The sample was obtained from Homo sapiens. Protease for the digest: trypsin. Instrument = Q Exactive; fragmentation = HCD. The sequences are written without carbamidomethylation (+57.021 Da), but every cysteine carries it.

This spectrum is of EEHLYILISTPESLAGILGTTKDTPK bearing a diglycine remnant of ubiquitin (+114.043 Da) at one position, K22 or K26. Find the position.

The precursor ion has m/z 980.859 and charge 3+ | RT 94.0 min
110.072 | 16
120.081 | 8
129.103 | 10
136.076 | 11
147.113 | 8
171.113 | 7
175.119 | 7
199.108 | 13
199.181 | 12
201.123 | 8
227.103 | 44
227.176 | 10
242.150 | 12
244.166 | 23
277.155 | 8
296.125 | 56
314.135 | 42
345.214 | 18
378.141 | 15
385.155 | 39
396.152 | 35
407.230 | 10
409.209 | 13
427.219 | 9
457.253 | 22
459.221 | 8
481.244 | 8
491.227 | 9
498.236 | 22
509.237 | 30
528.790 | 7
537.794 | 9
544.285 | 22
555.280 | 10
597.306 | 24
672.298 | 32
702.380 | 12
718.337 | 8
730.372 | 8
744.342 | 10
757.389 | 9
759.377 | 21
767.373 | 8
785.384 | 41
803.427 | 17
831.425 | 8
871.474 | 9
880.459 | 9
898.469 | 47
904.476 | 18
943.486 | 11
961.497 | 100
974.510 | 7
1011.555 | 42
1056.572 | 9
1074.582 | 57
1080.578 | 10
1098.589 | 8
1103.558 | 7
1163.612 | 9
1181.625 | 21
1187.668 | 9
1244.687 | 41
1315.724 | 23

K22 carries the modification: EEHLYILISTPESLAGILGTTK[GG]DTPK. When tested against y1 at 147.113, y2 at 244.166 and y3 at 345.214, the placement at K22 holds and the placement at K26 does not.

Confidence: confident
Peak identities:
110.072 H immonium
129.103 y1-H2O
136.076 Y immonium
147.113 y1
171.113 int. GI
199.108 int. TP
199.181 int. IL-CO
201.123 int. IS
227.103 int. PE
227.176 int. IL
242.150 int. LAG
244.166 y2
277.155 int. LY
296.125 int. PES-H2O
314.135 int. PES
345.214 y3
378.141 b3-H2O
396.152 b3
427.219 int. PESL
459.221 int. TK[GG]D
481.244 a4
491.227 b4-H2O
509.237 b4
528.790 y9-H2O++
537.794 y9++
555.280 int. PESLAG
672.298 b5
702.380 y5
757.389 a6
767.373 b6-H2O
785.384 b6
803.427 y6
871.474 y16++
880.459 b7-H2O
898.469 b7
904.476 y7
943.486 y8-H2O
961.497 y8
1011.555 b8
1056.572 y9-H2O
1074.582 y9
1080.578 b9-H2O
1098.589 b9
1181.625 b10-H2O
1187.668 y10
1244.687 y11
1315.724 y12